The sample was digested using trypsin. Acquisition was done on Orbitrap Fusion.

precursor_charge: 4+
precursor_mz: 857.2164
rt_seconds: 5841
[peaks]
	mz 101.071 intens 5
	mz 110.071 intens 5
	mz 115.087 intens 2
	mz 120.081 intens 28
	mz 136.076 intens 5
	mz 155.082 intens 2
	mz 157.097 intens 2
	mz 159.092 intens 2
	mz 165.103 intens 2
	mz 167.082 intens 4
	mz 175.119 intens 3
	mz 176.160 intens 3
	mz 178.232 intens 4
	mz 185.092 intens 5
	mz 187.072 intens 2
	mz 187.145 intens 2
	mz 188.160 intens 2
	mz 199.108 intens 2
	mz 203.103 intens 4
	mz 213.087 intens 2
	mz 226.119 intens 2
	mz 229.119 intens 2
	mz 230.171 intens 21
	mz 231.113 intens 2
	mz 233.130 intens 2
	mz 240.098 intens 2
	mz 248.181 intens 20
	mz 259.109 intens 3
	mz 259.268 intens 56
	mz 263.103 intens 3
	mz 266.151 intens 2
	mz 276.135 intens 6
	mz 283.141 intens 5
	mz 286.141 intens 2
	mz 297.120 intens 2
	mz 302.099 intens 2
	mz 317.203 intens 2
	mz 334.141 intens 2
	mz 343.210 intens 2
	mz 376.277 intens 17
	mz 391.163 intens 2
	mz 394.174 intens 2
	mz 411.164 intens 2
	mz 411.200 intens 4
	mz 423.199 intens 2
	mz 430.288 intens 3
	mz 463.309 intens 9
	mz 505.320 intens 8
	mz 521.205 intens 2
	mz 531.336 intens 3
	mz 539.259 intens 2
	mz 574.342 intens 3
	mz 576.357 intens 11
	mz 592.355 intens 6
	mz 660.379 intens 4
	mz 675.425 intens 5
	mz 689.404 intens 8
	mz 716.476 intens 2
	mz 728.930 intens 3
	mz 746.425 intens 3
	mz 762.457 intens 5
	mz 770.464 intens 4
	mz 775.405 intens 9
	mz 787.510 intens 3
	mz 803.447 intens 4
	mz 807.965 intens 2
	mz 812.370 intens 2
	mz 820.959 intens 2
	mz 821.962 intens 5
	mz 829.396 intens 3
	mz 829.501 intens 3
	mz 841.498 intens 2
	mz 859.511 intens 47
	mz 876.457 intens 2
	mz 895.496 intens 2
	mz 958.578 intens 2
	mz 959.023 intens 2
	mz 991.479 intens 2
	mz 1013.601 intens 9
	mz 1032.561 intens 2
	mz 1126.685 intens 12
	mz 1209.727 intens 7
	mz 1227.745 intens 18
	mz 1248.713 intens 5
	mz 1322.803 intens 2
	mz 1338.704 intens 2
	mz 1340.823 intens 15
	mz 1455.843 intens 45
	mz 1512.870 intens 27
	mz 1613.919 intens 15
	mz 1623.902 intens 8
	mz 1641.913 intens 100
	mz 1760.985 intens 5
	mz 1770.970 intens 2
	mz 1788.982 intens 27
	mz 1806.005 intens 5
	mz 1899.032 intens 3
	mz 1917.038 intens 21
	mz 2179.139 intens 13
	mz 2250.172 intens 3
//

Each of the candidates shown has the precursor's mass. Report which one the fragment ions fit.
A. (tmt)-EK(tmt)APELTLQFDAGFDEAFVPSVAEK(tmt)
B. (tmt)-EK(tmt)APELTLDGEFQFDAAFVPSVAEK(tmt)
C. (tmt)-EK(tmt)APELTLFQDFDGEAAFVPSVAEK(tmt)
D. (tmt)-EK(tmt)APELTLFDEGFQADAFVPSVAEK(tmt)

Choice B ((tmt)-EK(tmt)APELTLDGEFQFDAAFVPSVAEK(tmt)). For the b and y ions, the match counts are 14 for A, 22 for B, 15 for C and 16 for D.

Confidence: 99%
Fragment annotation:
- Q immonium, 101.071
- F immonium, 120.081
- internal-PS-CO, 157.097
- internal-PS-H2O, 167.082
- internal-PS, 185.092
- internal-GE, 187.072
- internal-LD, 229.119
- intact tag, 230.171
- internal-FD, 263.103
- internal-FQ, 276.135
- internal-LDG, 286.141
- internal-DGE, 302.099
- internal-GEF, 334.141
- y1+, 376.277
- internal-QFD, 391.163
- y2+, 505.320
- y3+, 576.357
- y4+, 675.425
- b2+, 716.476
- y5+, 762.457
- b3+, 787.510
- y6-H2O+, 841.498
- y6+, 859.511
- y7+, 958.578
- b13++, 959.023
- b5+, 1013.601
- b14++, 1032.561
- b6+, 1126.685
- b7-H2O+, 1209.727
- b7+, 1227.745
- b8-H2O+, 1322.803
- b8+, 1340.823
- b9+, 1455.843
- b10+, 1512.870
- a11+, 1613.919
- b11-H2O+, 1623.902
- b11+, 1641.913
- a12+, 1760.985
- b12-H2O+, 1770.970
- b12+, 1788.982
- b13-H2O+, 1899.032
- b13+, 1917.038
- b15+, 2179.139
- b16+, 2250.172